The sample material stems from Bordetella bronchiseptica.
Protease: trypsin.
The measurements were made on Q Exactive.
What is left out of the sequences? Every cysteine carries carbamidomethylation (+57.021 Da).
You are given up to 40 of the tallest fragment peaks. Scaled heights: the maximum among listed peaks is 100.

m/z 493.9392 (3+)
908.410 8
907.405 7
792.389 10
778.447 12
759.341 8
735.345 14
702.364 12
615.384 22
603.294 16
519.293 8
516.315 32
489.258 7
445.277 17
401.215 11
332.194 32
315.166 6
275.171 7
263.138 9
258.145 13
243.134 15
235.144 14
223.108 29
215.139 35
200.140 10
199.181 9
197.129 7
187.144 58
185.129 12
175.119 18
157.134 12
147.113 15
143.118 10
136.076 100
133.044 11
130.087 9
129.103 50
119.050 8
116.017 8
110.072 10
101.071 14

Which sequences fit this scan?
GKGVTCVYVAIGQK (high, 99%)

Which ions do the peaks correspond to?
ion	m/z
imm Q	101.071
y1-H2O	129.103
y1-NH3	130.087
imm C(cam)	133.044
imm Y	136.076
y1	147.113
int AI-CO	157.134
int AI	185.129
int VY-CO	235.144
y2-NH3	258.145
int VY	263.138
y2	275.171
y3-NH3	315.166
y3	332.194
y4	445.277
y5	516.315
b6	603.294
y6	615.384
b7	702.364
y7	778.447

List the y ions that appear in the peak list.
y1, y2, y3, y4, y5, y6 and y7.

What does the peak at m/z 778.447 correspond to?
m/z 778.447 is identified as y7, representing the last 7 residues (YVAIGQK), charge 1+.

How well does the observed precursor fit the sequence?
The computed m/z is 493.9378; the error is therefore +2.9 ppm.